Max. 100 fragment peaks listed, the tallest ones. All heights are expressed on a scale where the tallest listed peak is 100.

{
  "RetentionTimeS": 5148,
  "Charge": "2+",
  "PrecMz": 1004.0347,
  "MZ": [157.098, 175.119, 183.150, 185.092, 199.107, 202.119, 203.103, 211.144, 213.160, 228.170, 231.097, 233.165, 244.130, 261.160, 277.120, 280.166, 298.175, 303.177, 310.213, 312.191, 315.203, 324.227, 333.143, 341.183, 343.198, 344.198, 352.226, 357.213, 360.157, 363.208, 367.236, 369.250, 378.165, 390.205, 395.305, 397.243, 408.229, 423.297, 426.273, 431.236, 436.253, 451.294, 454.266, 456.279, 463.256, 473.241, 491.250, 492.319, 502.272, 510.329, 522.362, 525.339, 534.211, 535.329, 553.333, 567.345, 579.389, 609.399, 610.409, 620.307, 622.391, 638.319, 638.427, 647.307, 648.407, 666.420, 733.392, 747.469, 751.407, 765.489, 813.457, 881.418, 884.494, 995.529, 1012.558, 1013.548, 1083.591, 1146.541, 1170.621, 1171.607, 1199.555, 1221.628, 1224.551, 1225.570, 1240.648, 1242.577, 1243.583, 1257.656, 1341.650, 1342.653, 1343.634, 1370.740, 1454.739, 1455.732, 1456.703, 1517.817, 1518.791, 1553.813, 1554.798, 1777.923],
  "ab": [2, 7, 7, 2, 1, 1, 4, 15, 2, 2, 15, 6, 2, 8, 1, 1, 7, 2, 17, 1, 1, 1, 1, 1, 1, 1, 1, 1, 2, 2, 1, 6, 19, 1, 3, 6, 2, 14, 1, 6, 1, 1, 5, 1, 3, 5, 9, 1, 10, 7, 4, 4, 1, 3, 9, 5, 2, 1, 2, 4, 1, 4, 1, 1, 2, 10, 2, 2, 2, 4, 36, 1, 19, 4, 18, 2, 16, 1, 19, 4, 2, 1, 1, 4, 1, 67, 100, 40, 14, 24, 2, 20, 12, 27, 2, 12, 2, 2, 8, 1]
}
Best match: GVSPLVLVPTYTMSTSQAR
Match probability: 0.99
Modified residues: none
Bond coverage: 9 of 18
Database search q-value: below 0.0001
Residues the ladder does not order: G1-V2, P9-Y11, T12-A18
Peak identities: {"1243.583": "y11 isotope", "1242.577": "y11", "310.213": "internal-PLV", "423.297": "internal-PLVL", "1341.650": "y12", "1454.739": "y13", "666.420": "b7", "553.333": "b6", "175.119": "y1", "298.175": "internal-SPL", "397.243": "internal-VSPL", "454.266": "b5", "995.529": "precursor-NH3++", "525.339": "a6", "765.489": "b8", "535.329": "b6-H2O", "244.130": "b3", "648.407": "b7-H2O", "157.098": "b2", "1553.813": "y14", "638.427": "a7", "881.418": "y8", "280.166": "internal-SPL-H2O", "426.273": "a5", "436.253": "b5-H2O", "341.183": "b4"}

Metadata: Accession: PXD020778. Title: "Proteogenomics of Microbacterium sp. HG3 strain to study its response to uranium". Derived from Microbacterium sp. Sample details: strain: HG3. Digestion: trypsin. Instrument used: Q Exactive HF.